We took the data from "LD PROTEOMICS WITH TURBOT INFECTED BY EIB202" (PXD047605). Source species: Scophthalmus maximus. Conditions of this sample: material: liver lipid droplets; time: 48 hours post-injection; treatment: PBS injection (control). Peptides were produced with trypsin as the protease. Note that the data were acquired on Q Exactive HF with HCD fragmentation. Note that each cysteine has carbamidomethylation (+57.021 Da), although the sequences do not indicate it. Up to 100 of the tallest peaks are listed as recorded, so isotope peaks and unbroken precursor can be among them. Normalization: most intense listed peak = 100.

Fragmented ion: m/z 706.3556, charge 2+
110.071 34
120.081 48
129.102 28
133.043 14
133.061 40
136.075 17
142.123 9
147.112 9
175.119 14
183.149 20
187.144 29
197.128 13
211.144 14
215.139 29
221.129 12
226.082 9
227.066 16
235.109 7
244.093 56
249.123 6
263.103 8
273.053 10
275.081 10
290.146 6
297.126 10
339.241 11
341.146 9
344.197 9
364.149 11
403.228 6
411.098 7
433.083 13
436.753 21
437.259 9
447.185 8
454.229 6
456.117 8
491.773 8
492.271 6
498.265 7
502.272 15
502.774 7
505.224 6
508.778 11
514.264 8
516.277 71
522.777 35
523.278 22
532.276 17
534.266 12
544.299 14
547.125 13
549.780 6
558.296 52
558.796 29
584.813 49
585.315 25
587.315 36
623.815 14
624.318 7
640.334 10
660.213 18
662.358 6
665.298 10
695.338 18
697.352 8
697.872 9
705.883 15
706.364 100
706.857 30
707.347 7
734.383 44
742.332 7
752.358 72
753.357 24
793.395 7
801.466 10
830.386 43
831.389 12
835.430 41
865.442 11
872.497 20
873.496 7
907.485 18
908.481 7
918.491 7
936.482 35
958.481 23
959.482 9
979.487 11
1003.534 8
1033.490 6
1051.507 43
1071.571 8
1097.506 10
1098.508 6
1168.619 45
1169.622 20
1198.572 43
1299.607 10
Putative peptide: DQPIKPLDHAMF
Probability: 0.99
Molecular formula: C64H98N16O18S; Calculated mass: 1410.6966 Da; Error: +0.1 ppm; Bonds covered: 8 of 11; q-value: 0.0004; Precursor neutral mass: 1410.697 Da; Cleavage: one end was not made by the enzyme; Stretches of unproven order: D1-Q2, P6-D8
Peak labels: 244.093 = b2, 558.296 = b10^2+, 584.813 = y10^2+, 120.081 = immonium F, 1168.619 = y10, 830.386 = y7, 522.777 = b9^2+, 110.071 = immonium H, 558.796 = b10^2+ isotope, 585.315 = y10^2+ isotope, 958.481 = y8, 523.278 = b9^2+ isotope, 1169.622 = y10 isotope, 907.485 = b8, 227.066 = b2-17, 623.815 = b11^2+, 831.389 = y7 isotope, 534.266 = int(PLDHA), 339.241 = int(PIK), 640.334 = y11-17^2+, 297.126 = y2, 341.146 = b3, 959.482 = y8 isotope, 226.082 = b2-18, 697.352 = prec-18^2+, 514.264 = b9-17^2+, 1071.571 = y9, 624.318 = b11^2+ isotope, 908.481 = b8 isotope, 454.229 = b4, 505.224 = y4, 549.780 = b10-17^2+